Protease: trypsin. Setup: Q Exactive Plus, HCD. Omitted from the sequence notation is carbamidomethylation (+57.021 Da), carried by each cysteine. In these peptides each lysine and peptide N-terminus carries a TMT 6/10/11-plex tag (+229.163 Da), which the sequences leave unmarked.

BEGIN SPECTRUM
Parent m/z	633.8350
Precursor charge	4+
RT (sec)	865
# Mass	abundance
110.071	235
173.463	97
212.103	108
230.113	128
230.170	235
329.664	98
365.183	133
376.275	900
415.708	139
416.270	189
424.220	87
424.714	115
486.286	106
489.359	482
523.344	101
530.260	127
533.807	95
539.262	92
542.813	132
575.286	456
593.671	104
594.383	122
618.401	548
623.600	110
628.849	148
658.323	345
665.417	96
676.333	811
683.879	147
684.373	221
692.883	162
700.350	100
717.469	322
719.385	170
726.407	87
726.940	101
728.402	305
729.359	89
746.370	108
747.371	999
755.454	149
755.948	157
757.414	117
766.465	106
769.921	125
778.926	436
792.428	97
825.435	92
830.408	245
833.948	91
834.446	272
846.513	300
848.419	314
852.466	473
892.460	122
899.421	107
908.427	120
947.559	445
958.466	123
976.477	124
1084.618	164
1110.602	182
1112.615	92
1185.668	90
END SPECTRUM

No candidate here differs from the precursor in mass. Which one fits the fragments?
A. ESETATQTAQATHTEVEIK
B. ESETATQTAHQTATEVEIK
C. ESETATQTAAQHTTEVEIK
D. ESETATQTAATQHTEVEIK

Best fit: A
Number of matched b and y ions: 19 for A, 15 for B, 16 for C and 17 for D.

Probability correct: 99%
Peaks accounted for:
376.275: y1
489.359: y2
618.401: y3
717.469: y4
846.513: y5
947.559: y6
1084.618: y7
542.813: y7++
1185.668: y8
628.849: y9++
692.883: y10++
728.402: y11++
778.926: y12++
575.286: b3
676.333: b4
747.371: b5
848.419: b6
976.477: b7
908.427: b15++
533.807: y7-H2O++
683.879: y10-H2O++
684.373: y10-NH3++
769.921: y12-H2O++
833.948: y13-H2O++
834.446: y13-NH3++
658.323: b4-H2O
729.359: b5-H2O
830.408: b6-H2O
958.466: b7-H2O
899.421: b15-H2O++
212.103: internal TQ-H2O
230.113: internal TQ
110.071: immonium H
230.170: cleaved tag